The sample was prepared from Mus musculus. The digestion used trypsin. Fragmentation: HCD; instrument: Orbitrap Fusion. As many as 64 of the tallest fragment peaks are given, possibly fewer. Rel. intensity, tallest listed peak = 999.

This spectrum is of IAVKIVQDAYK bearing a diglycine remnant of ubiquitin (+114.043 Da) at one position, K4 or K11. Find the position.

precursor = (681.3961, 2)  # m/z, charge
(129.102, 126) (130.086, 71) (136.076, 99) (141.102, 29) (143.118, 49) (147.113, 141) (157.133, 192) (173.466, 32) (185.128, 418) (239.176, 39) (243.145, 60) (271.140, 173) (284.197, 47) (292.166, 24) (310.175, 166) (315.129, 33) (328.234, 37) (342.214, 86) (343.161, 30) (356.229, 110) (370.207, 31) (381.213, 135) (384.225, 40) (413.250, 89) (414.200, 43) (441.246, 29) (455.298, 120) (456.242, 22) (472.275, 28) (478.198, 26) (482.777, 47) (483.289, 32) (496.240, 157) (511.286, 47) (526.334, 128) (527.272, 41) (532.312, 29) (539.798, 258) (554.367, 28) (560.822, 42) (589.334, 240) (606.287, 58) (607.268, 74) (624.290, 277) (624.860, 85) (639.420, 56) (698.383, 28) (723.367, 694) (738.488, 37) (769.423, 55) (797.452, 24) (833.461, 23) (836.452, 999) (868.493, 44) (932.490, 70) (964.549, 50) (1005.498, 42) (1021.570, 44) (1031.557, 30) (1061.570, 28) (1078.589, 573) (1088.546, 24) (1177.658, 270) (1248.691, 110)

On the basis of y2 at 310.175, y6 at 723.367 and y7 at 836.452, the site that fits is K4, not K11. K4 is the site: IAVK[+114.0429]IVQDAYK.

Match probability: 0.99
Peak annotations:
836.452,y7
723.367,y6
1078.589,y8
185.128,b2
1177.658,y9
539.798,y8 2+
589.334,y9 2+
157.133,a2
310.175,y2
496.240,y4
147.113,y1
381.213,y3
526.334,b4
129.102,y1-H2O
455.298,VK[+114.0429]I internal
356.229,K[+114.0429]I internal
1248.691,y10
136.076,imm(Y)
413.250,AVK[+114.0429] internal
342.214,VK[+114.0429] internal
607.268,y5-NH3
130.086,y1-NH3
606.287,y5-H2O
639.420,b5
964.549,b8-NH3
284.197,b3
482.777,b8-NH3 2+
414.200,VQDA internal
738.488,b6
328.234,K[+114.0429]I-CO internal
315.129,QDA internal
343.161,VQD internal
1061.570,y8-NH3
554.367,VK[+114.0429]IV internal
292.166,y2-H2O
456.242,IVQD internal